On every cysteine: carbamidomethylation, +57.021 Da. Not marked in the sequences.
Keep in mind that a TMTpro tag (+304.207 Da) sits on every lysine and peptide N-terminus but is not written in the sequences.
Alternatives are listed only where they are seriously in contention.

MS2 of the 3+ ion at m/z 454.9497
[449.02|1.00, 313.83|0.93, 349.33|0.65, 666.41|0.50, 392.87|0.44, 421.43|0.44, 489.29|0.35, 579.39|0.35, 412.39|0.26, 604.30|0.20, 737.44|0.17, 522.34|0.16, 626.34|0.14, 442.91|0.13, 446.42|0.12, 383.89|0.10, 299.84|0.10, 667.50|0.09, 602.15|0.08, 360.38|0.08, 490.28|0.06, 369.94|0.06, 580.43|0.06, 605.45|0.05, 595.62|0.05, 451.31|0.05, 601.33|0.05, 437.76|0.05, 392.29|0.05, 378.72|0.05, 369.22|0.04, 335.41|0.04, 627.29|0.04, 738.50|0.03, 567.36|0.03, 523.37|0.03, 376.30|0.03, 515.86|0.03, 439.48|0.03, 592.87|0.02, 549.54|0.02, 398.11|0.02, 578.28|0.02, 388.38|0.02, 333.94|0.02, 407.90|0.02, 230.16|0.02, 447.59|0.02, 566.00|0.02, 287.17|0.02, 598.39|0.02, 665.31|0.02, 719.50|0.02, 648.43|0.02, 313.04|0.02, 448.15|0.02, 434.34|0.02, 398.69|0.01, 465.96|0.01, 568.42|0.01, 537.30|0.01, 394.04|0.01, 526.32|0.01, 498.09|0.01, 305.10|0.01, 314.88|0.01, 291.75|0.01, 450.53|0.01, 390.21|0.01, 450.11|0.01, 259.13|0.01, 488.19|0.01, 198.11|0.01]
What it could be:
* ALHASGAK - 99%
Modified residues: only the fixed ones | Formula: C48[13C]14H105N13[15N]4O16 | Cleavages seen: 7 of 7 | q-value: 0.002 | Taxon: Mus musculus | Order taken from the database: none
Interpreted peaks:
451.31 → y1
522.34 → y2
579.39 → y3
666.41 → y4
737.44 → y5
369.22 → y5^2
437.76 → y6^2
376.30 → b1
489.29 → b2
626.34 → b3
313.83 → b3^2
349.33 → b4^2
392.87 → b5^2
421.43 → b6^2
383.89 → b5-H2O^2
412.39 → b6-H2O^2
449.02 → prec-H2O^3
490.28 → b2 isotope
523.37 → y2 isotope
580.43 → y3 isotope
627.29 → b3 isotope
667.50 → y4 isotope
738.50 → y5 isotope

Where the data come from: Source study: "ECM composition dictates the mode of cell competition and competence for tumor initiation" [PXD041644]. The sample under study is from Mus musculus. Recorded for this sample: material: dermis. Digest: trypsin. Instrument used: Orbitrap Fusion Lumos. Fragmentation used: CID. Low-resolution MS/MS; allow 0.5 m/z on fragment masses.